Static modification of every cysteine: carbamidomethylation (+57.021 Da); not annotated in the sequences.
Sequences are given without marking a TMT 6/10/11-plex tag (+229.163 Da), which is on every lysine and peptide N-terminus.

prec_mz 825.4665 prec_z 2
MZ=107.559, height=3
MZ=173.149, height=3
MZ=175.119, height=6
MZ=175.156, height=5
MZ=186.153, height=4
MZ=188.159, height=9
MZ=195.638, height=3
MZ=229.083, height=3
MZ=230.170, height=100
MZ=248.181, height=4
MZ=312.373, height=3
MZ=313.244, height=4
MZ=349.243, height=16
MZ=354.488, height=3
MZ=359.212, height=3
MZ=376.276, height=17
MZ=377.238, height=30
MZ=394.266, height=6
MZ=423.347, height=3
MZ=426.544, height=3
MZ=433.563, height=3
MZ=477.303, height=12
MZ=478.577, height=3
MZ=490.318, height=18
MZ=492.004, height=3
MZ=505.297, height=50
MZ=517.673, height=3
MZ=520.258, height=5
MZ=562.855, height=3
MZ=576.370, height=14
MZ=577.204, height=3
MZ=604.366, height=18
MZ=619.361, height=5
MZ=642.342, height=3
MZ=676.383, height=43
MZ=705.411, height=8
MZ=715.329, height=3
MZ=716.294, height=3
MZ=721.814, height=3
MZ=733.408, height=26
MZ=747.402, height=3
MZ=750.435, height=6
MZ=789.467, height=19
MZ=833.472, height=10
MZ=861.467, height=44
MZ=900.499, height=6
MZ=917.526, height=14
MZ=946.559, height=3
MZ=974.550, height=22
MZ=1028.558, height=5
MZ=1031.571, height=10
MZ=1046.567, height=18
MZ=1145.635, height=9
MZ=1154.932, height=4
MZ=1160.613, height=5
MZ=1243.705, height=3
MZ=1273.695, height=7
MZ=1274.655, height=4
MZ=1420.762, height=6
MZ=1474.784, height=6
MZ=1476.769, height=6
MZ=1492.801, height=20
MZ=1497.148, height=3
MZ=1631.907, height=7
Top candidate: FQVEQIGENK [99%]
Mods: only the fixed ones
Formula: C68[13C]8H122N16[15N]2O22
Error: -0.3 ppm
Share of listed intensity explained: 77%
Organism: Mus musculus
Observed mass: 1648.918 Da
Order taken from the database: none
Interpreted peaks:
MZ=107.559, height=3, annotation=none
MZ=173.149, height=3, annotation=none
MZ=175.119, height=6, annotation=none
MZ=175.156, height=5, annotation=none
MZ=186.153, height=4, annotation=none
MZ=188.159, height=9, annotation=none
MZ=195.638, height=3, annotation=none
MZ=229.083, height=3, annotation=none
MZ=230.170, height=100, annotation=intact tag
MZ=248.181, height=4, annotation=none
MZ=312.373, height=3, annotation=none
MZ=313.244, height=4, annotation=none
MZ=349.243, height=16, annotation=a1
MZ=354.488, height=3, annotation=none
MZ=359.212, height=3, annotation=none
MZ=376.276, height=17, annotation=y1
MZ=377.238, height=30, annotation=b1
MZ=394.266, height=6, annotation=none
MZ=423.347, height=3, annotation=none
MZ=426.544, height=3, annotation=none
MZ=433.563, height=3, annotation=none
MZ=477.303, height=12, annotation=a2
MZ=478.577, height=3, annotation=none
MZ=490.318, height=18, annotation=y2
MZ=492.004, height=3, annotation=none
MZ=505.297, height=50, annotation=b2
MZ=517.673, height=3, annotation=none
MZ=520.258, height=5, annotation=none
MZ=562.855, height=3, annotation=none
MZ=576.370, height=14, annotation=a3
MZ=577.204, height=3, annotation=none
MZ=604.366, height=18, annotation=b3
MZ=619.361, height=5, annotation=y3
MZ=642.342, height=3, annotation=none
MZ=676.383, height=43, annotation=y4
MZ=705.411, height=8, annotation=a4
MZ=715.329, height=3, annotation=none
MZ=716.294, height=3, annotation=none
MZ=721.814, height=3, annotation=none
MZ=733.408, height=26, annotation=b4
MZ=747.402, height=3, annotation=none
MZ=750.435, height=6, annotation=none
MZ=789.467, height=19, annotation=y5
MZ=833.472, height=10, annotation=a5
MZ=861.467, height=44, annotation=b5
MZ=900.499, height=6, annotation=y6-NH3
MZ=917.526, height=14, annotation=y6
MZ=946.559, height=3, annotation=a6
MZ=974.550, height=22, annotation=b6
MZ=1028.558, height=5, annotation=y7-H2O
MZ=1031.571, height=10, annotation=b7
MZ=1046.567, height=18, annotation=y7
MZ=1145.635, height=9, annotation=y8
MZ=1154.932, height=4, annotation=none
MZ=1160.613, height=5, annotation=b8
MZ=1243.705, height=3, annotation=none
MZ=1273.695, height=7, annotation=y9
MZ=1274.655, height=4, annotation=b9
MZ=1420.762, height=6, annotation=none
MZ=1474.784, height=6, annotation=none
MZ=1476.769, height=6, annotation=none
MZ=1492.801, height=20, annotation=none
MZ=1497.148, height=3, annotation=none
MZ=1631.907, height=7, annotation=none

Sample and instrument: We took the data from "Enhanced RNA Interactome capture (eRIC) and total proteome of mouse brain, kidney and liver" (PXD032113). The analysed material came from Mus musculus. Ex vivo enhanced RNA interactome capture (eRIC) was used to define the RNA-bound proteomes of mouse brain, kidney and liver, comparing UV-crosslinked organ cryosections with non-crosslinked controls and with the total proteome input. Sample details: strain: C57BL/6J; genotype: wild type. The protease here was trypsin. The instrument in this experiment was Orbitrap Fusion Lumos.